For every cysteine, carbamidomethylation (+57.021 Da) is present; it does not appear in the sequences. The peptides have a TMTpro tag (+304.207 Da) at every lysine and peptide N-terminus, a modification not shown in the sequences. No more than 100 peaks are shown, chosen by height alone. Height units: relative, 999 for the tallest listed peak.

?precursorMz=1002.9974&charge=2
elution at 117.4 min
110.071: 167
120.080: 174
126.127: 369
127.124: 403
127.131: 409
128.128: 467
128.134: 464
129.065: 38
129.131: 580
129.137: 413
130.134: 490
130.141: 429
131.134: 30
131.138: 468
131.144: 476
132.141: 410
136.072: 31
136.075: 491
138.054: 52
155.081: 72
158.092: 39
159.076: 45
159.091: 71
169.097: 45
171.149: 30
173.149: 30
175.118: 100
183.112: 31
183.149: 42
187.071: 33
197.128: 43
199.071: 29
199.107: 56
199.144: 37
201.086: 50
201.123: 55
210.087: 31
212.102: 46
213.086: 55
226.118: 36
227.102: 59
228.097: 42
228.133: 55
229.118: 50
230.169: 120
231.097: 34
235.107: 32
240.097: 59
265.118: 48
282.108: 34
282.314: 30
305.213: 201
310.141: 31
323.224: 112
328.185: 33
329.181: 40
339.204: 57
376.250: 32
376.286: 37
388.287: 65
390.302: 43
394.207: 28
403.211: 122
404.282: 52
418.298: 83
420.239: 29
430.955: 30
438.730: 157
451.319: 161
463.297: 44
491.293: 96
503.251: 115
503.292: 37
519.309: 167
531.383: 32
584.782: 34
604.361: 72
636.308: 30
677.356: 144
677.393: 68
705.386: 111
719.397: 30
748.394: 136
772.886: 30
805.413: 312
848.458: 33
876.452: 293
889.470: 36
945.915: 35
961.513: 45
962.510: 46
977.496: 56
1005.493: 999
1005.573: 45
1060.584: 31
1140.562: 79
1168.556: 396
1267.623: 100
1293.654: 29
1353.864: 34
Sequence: WGEAGAEYVVESTGVF
ID confidence: 99%
Next best: none
Modified residues: only the fixed ones
Calculated monoisotopic mass: 2003.9801 Da
Bond coverage: 8 of 15
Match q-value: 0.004
Order taken from the database: G2-E3, V10-F16
Peak labels:
491.29: b1
677.36: b3
748.39: b4
805.41: b5
876.45: b6
1005.49: b7
1168.56: b8
1267.62: b9
463.30: a1
848.46: a6
977.50: a7
1140.56: a8
129.07: internal AG
159.08: internal TG
171.15: internal VV-CO
187.07: internal GE
199.14: internal VV
201.09: internal EA
201.12: internal VE-CO
229.12: internal VE
328.19: internal VVE
120.08: imm. F
136.08: imm. Y
159.09: imm. W
305.21: intact tag
126.13: reporter
127.12: reporter
127.13: reporter
128.13: reporter
128.13: reporter
129.13: reporter
129.14: reporter
130.13: reporter
130.14: reporter
131.13: reporter
131.14: reporter
131.14: reporter
132.14: reporter

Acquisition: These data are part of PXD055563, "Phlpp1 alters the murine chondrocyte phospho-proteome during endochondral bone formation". Sample species: Mus musculus. Sample conditions: material: chondrocytes; extract: total protein (unenriched); fraction: 09. The peptides result from digestion with trypsin. Mass spectrometer: Orbitrap Fusion Lumos.